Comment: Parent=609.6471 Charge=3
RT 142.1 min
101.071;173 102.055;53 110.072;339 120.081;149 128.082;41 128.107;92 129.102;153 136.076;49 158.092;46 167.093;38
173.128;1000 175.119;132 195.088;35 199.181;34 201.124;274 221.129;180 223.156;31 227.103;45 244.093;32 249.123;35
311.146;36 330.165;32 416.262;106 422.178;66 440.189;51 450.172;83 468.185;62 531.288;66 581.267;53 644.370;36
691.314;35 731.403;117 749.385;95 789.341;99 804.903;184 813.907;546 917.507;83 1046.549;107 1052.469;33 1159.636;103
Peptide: TVEGSGHLESVSLDQLR 99%
Modified residues: none
Molecular formula: C76H127N23O29
Calculated mass: 1825.9170 Da
Precursor mass error: +1.3 ppm
Share of listed intensity explained: 73%
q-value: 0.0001
Protein match: Bm500 (Bm500, A0A0I9N5C0)
Protein positions: 86-102
Species: Brugia malayi
Neutral mass: 1825.919 Da
Residues whose order the peaks leave open: T1-V2, G4-H7, S10-V11, Q15-L16
Annotation: y1 175.119, y3 416.262, y4 531.288, y5 644.370, y6 731.403, y8 917.507, y9 1046.549, y10 1159.636, y14++ 749.385, y15++ 813.907, b2 201.124, b3 330.165, y1-NH3 158.092, y15-H2O++ 804.903, a2 173.128, internal-GH-CO 167.093, internal-GH 195.088, internal-DQ 244.093, immonium Q 101.071, immonium E 102.055, immonium H 110.072

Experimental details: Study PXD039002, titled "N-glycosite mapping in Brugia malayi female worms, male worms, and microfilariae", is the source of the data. Biological source: Brugia malayi. Experimental condition: material: whole worms; time: adult male; treatment: PNGase F deglycosylation in 18O water; extract: total tryptic peptides (no enrichment). Proteolytic enzyme: trypsin. Acquisition instrument: Q Exactive.